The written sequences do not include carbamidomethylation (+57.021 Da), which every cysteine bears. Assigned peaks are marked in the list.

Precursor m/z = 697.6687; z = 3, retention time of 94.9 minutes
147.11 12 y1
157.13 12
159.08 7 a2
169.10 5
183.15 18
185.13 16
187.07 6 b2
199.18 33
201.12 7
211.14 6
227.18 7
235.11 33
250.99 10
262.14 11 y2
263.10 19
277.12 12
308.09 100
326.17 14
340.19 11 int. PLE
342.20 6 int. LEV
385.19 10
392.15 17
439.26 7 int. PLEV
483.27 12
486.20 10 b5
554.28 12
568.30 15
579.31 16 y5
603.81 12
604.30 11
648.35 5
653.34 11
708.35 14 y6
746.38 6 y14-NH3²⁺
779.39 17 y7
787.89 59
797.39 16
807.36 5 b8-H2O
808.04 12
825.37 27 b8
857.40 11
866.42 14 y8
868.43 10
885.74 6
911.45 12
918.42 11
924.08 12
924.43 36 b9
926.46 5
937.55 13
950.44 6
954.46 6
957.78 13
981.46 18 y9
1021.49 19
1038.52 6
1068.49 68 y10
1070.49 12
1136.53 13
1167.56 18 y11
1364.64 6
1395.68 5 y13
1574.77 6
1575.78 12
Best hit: DAQGNPLEVVSDSAEFAVDK (99%)
PTMs: none
Formula: C89H139N23O35
Theoretical neutral mass: 2089.9804 Da
Mass error: +1.9 ppm
Cleavages seen: 13 of 19
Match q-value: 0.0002
Observed mass: 2089.984 Da

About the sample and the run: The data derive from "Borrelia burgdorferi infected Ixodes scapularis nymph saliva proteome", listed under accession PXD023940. Sample details: organism: Ixodes scapularis; material: saliva. Proteolysis: trypsin. The spectra were recorded on Q Exactive.